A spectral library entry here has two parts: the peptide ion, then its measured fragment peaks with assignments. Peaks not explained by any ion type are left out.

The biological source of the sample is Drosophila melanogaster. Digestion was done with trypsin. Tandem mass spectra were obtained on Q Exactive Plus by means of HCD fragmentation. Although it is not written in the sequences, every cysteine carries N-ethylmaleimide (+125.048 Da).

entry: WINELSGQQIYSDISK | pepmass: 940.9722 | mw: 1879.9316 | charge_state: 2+
ProductMz	rel_int	Annotation
136.076	0.091	Imm-Y
147.113	0.137	y1
159.092	0.410	Imm-W
216.098	0.069	internal NE-CO
226.083	0.083	internal NE-H2O
228.135	0.079	internal IN
234.145	0.236	y2
244.093	0.308	internal NE
272.176	0.949	a2
300.171	0.309	b2
339.166	0.094	internal INE-H2O
347.229	0.095	y3
357.177	0.368	internal INE
397.187	0.065	b3-NH3
414.215	0.210	b3
444.210	0.068	internal NELS
462.257	0.113	y4
470.262	0.063	internal INEL
515.262	0.063	a4
526.229	0.135	b4-NH3
543.257	0.358	b4
549.288	0.299	y5
628.346	0.083	a5
656.341	0.164	b5
712.352	0.489	y6
825.436	0.210	y7
932.456	0.103	precursor-NH3(2+)
936.469	0.056	y8-NH3
953.494	0.211	y8
1081.558	0.094	y9
1138.575	0.507	y10
1225.607	1.000	y11
1338.693	0.400	y12
1467.734	0.145	y13
1564.759	0.083	y14-NH3
1581.776	0.547	y14
Probability: 0.99

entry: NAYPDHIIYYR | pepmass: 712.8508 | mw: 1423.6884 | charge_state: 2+
ProductMz	rel_int	Annotation
110.072	0.077	Imm-H
136.076	0.515	Imm-Y
158.093	0.235	a2
175.119	0.113	y1
186.088	0.474	b2
321.158	0.029	a3
331.141	0.029	b3-H2O
332.124	0.056	b3-NH3
338.182	0.037	y2
349.151	0.312	b3
350.148	0.043	internal PDH
432.741	0.113	y6(2+)
463.230	0.047	internal PDHI
490.253	0.036	y7(2+)
501.246	0.092	y3
529.776	0.074	y8-H2O(2+)
538.780	0.441	y8(2+)
576.315	0.029	internal PDHII
614.331	0.147	y4
620.312	0.306	y9(2+)
655.832	0.023	y10(2+)
704.339	0.071	precursor-NH3(2+)
727.414	0.112	y5
811.377	0.027	b7
864.473	0.200	y6
979.497	0.071	y7
1058.546	0.026	y8-H2O
1059.531	0.025	y8-NH3
1076.553	1.000	y8
1239.615	0.086	y9
Probability: 0.99

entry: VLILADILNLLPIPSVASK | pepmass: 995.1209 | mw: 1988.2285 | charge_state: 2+
ProductMz	rel_int	Annotation
147.113	0.042	y1
185.165	0.058	a2
213.160	0.213	b2
227.175	0.058	internal LI
234.145	0.058	y2
266.151	0.031	internal PSV-H2O
284.160	0.029	internal PSV
300.155	0.053	internal LAD
305.182	0.140	y3
326.244	0.238	b3
340.259	0.029	internal LIL
341.218	0.044	internal ILN
355.198	0.055	internal PSVA
404.250	0.042	y4
411.297	0.040	internal LILA
411.333	0.032	a4
413.239	0.104	internal ILAD
439.328	0.087	b4
442.230	0.030	internal PSVAS
494.297	0.047	internal PIPSV
510.365	0.057	b5
570.327	0.055	y6-H2O
588.335	0.951	y6
607.382	0.074	b6-H2O
625.392	0.335	b6
710.481	0.042	a7
720.464	0.035	b7-H2O
738.476	0.236	b7
798.472	1.000	y8
851.560	0.086	b8
911.556	0.454	y9
948.573	0.037	b9-NH3
965.602	0.164	b9
1024.640	0.141	y10
1061.664	0.040	b10-NH3
1078.687	0.296	b10
1138.683	0.296	y11
1191.773	0.032	b11
1251.768	0.287	y12
1364.852	0.069	y13
1479.878	0.114	y14
1550.916	0.109	y15
Probability: 0.99

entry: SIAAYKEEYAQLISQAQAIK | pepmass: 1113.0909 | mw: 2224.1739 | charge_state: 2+
ProductMz	rel_int	Annotation
173.129	0.160	a2
201.124	0.267	b2
260.197	0.192	y2
272.160	0.460	b3
292.166	0.293	internal YK
325.188	0.158	b4-H2O
331.234	0.270	y3
343.198	0.602	b4
459.293	0.227	y4
478.266	0.191	a5
488.251	0.603	b5-H2O
506.262	0.251	b5
530.333	0.351	y5
634.357	0.120	b6
658.389	0.130	y6
745.422	1.000	y7
763.401	0.401	b7
858.503	0.392	y8
860.464	0.232	y15(2+)
892.441	0.438	b8
941.997	0.201	y16(2+)
971.587	0.435	y9
977.520	0.169	y17(2+)
983.501	0.202	b18(2+)
1013.038	0.263	y18(2+)
1055.507	0.247	b9
1099.649	0.333	y10
1104.096	0.178	precursor-H2O(2+)
1104.589	0.341	precursor-NH3(2+)
1126.538	0.188	b10
1170.686	0.555	y11
1254.594	0.222	b11
1333.756	0.451	y12
1367.687	0.305	b12
1462.792	0.450	y13
1480.771	0.460	b13
1591.832	0.800	y14
1719.933	0.331	y15
1882.985	0.117	y16
1883.993	0.150	y16 iso1
Probability: 0.99

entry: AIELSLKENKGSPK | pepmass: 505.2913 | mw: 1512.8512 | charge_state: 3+
ProductMz	rel_int	Annotation
129.103	0.305	y1-H2O
130.086	0.043	y1-NH3
147.113	0.109	y1
157.134	1.000	a2
173.129	0.071	internal LS-CO
185.129	0.407	b2
201.123	0.090	internal LS
215.139	0.104	internal IE-CO
226.155	0.040	y2-H2O
243.134	0.118	internal IE
244.165	0.159	y2
314.171	0.076	b3
444.252	0.078	y8(2+)
481.612	0.045	y13(3+)
544.309	0.265	y10(2+)
591.846	0.057	y11-H2O(2+)
600.852	0.365	y11(2+)
656.368	0.426	y12-H2O(2+)
665.373	0.997	y12(2+)
721.914	0.066	y13(2+)
759.400	0.099	y7
887.494	0.075	y8
1087.602	0.064	y10
Probability: 0.99